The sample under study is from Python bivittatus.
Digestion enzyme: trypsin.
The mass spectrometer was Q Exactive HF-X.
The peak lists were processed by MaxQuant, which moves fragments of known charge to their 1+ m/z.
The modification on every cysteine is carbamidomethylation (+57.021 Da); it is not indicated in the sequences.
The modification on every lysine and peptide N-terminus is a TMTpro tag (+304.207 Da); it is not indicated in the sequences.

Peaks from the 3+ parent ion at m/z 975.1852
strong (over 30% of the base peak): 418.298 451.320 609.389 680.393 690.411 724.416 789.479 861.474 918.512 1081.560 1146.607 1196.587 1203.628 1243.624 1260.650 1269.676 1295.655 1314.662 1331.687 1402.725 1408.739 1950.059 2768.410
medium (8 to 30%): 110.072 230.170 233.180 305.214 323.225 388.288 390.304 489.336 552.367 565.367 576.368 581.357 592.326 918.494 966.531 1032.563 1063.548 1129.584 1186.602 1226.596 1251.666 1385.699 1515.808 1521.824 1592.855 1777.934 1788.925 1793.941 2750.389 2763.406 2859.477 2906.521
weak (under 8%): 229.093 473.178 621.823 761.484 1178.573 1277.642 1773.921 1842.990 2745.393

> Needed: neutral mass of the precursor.
A neutral mass of 2922.534 Da follows from (m/z − 1.00728) × 3.

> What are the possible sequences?
LASNVENNGGAALIVDYGHDGTK
Conf.: 99%

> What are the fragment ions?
[(110.072, "Imm-H"), (229.093, "int(NN)"), (305.214, "intact tag"), (390.304, "a1+"), (418.298, "b1+"), (451.320, "y1+"), (473.178, "int(DYGH)"), (489.336, "b2+"), (552.367, "y2+"), (576.368, "b3+"), (609.389, "y3+"), (690.411, "b4+"), (724.416, "y4+"), (761.484, "a5+"), (789.479, "b5+"), (861.474, "y5+"), (918.494, "y6+"), (1032.563, "b7+"), (1063.548, "y7-H2O+"), (1081.560, "y7+"), (1129.584, "b8-NH3+"), (1146.607, "b8+"), (1178.573, "y8-H2O+"), (1186.602, "b21++"), (1196.587, "y8+"), (1203.628, "b9+"), (1243.624, "b10-NH3+"), (1260.650, "b10+"), (1277.642, "y9-H2O+"), (1295.655, "y9+"), (1314.662, "b11-NH3+"), (1331.687, "b11+"), (1385.699, "b12-NH3+"), (1402.725, "b12+"), (1408.739, "y10+"), (1515.808, "b13+"), (1521.824, "y11+"), (1592.855, "y12+"), (1777.934, "y15+"), (1842.990, "b16+")]

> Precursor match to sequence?
Using the theoretical m/z of 975.1850, one obtains an error of +0.2 ppm.

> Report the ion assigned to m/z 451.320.
That peak, m/z 451.320, is y1+: the last residue (K), charge 1+.

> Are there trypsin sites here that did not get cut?
It has none.